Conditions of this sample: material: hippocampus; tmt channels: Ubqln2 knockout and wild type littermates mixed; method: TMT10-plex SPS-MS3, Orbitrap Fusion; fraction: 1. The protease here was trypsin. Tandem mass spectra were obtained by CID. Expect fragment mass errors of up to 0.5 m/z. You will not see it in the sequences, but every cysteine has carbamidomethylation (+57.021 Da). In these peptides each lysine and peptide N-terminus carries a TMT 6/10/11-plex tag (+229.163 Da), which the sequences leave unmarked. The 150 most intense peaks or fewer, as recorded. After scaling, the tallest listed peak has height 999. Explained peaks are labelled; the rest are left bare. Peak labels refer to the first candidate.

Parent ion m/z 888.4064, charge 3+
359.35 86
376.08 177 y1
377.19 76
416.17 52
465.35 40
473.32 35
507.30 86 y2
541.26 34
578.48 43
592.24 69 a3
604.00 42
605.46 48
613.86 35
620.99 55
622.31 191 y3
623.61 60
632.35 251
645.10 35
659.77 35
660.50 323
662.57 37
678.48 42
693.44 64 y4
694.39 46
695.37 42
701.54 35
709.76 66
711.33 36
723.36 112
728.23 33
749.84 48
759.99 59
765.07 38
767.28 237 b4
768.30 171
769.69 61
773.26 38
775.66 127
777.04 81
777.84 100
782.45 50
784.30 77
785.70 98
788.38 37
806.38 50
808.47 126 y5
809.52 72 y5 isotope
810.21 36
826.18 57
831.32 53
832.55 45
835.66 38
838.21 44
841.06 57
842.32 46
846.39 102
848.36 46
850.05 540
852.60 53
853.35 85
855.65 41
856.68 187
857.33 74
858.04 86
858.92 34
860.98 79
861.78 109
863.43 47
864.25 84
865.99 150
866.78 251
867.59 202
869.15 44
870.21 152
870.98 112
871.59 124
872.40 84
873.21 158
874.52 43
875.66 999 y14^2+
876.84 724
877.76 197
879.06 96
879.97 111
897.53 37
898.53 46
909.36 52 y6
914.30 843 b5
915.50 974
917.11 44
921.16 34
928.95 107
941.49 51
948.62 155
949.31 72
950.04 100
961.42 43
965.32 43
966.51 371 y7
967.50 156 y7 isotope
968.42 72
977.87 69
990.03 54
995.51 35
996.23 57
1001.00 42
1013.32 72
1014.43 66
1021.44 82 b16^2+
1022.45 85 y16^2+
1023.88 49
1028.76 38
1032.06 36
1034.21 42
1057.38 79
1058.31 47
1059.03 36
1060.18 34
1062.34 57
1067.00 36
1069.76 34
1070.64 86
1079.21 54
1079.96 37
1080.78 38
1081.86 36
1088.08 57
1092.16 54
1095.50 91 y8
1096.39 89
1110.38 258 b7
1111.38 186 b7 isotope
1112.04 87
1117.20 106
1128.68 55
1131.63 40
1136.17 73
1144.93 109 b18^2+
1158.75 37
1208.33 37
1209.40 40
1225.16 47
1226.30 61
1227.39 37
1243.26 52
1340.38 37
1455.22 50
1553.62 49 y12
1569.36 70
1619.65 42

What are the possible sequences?
#1 M(ox)NEFFPVDDNNEGTDADMK	very high

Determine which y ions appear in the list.
y1, y2, y3, y4, y5, y6, y7, y8, y12, y14 and y16.

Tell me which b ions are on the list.
b4, b5, b7, b16 and b18.